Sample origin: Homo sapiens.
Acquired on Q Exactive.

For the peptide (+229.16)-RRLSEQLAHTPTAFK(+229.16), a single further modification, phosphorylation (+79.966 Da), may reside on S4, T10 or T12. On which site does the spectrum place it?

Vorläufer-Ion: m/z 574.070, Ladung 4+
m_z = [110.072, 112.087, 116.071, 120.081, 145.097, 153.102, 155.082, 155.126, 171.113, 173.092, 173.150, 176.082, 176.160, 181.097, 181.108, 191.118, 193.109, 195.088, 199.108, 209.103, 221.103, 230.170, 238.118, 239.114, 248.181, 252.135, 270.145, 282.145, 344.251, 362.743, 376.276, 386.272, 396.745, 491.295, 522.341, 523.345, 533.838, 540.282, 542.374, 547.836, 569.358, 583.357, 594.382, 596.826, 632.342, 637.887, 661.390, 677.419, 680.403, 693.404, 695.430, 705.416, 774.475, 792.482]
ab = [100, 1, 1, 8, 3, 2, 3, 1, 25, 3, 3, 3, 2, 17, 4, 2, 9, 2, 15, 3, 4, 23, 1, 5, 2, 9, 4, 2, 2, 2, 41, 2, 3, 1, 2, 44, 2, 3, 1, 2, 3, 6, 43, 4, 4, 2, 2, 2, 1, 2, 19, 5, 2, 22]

Take b6++ at 540.282, b7++ at 596.826 and b8++ at 632.342: this evidence fits S4 and not T10. b7++ at 596.826, y4+ at 695.430 and y5+ at 792.482: consistent with S4, not with T12. The site of modification is S4; the peptide is (+229.16)-RRLS(+79.97)EQLAHTPTAFK(+229.16).

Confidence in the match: 0.99
Ion assignments:
110.072  immonium H
523.345  y2+
594.382  y3+
376.276  y1+
171.113  internal TP-CO
230.170  cleaved tag
792.482  y5+
695.430  y4+
181.097  internal TP-H2O
199.108  internal TP
252.135  internal PTA-H2O
120.081  immonium F
583.357  b8-H3PO4++
239.114  internal HT
596.826  b7++
181.108  internal AH-CO
270.145  internal PTA
632.342  b8++
221.103  internal HT-H2O
173.092  internal TA
209.103  internal AH
145.097  internal TA-CO
155.082  internal TA-H2O
540.282  b6++
396.745  y5++
677.419  y4-H2O+
362.743  b4-H3PO4++
547.836  b7-H3PO4++
774.475  y5-H2O+
386.272  b1+
112.087  immonium R-NH3
491.295  b6-H3PO4++
542.374  b2+